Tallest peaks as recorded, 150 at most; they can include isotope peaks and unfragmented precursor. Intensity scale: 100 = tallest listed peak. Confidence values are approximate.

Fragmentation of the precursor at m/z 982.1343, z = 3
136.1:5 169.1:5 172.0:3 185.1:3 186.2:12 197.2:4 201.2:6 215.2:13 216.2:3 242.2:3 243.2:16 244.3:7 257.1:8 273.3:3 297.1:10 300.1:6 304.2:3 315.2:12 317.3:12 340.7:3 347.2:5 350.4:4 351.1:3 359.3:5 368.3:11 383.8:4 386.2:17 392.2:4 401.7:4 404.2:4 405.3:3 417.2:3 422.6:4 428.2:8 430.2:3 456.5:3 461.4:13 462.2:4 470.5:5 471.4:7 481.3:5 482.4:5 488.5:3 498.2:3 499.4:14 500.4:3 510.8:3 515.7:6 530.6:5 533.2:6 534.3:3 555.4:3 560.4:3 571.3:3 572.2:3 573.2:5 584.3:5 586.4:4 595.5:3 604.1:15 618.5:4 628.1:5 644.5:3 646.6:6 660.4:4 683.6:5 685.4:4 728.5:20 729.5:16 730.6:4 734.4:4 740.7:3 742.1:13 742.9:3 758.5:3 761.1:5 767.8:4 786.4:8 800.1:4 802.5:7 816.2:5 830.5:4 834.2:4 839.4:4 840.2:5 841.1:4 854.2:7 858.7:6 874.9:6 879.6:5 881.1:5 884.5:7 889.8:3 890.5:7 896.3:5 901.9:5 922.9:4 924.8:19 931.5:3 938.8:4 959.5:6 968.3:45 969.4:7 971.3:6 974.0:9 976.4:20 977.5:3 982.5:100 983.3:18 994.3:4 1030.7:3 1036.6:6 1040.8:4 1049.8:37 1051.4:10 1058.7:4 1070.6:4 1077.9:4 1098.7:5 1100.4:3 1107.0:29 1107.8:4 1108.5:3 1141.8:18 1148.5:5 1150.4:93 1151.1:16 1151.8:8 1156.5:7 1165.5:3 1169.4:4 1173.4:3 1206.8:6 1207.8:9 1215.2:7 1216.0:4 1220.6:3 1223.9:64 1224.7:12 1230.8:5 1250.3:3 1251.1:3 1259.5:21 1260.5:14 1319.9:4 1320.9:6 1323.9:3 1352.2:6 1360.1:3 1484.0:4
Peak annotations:
136.1,immonium Y
215.2,a2
243.2,b2
317.3,y3
428.2,b4
461.4,y5
462.2,y5 M+1
499.4,b5
500.4,b5 M+1
560.4,y6
604.1,y13^2
646.6,b6
728.5,y8
742.1,y15^2
924.8,y18^2
968.3,y19^2
976.4,prec-H2O^3
1036.6,y11
1049.8,y20^2
1107.0,y21^2
1150.4,y22^2
1206.8,y13
1223.9,y23^2
1259.5,y24^2
1319.9,y14
Top hit: IEGQAFSNYSSYDYLGLNGHPAVSGAAR
Confidence: confident
Chemical formula: C130H190N36O43 | Backbone bonds with an ion: 16 of 27 | Protein's organism: Methylorubrum extorquens | Order not shown by the fragments: I1-E2, G3-Q4, S11-D13, G16-L17, N18-H20, P21-A22, S24-G25, A26-R28

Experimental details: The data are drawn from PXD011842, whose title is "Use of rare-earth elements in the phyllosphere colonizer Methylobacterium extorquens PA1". Sample organism: Methylorubrum extorquens PA1. Experimental condition: strain: PA1; material: bacterial cells. The proteins underwent trypsin digestion. Instrument used: Orbitrap Fusion. Fragmentation used: HCD. Fragment m/z values are accurate only to about 0.5.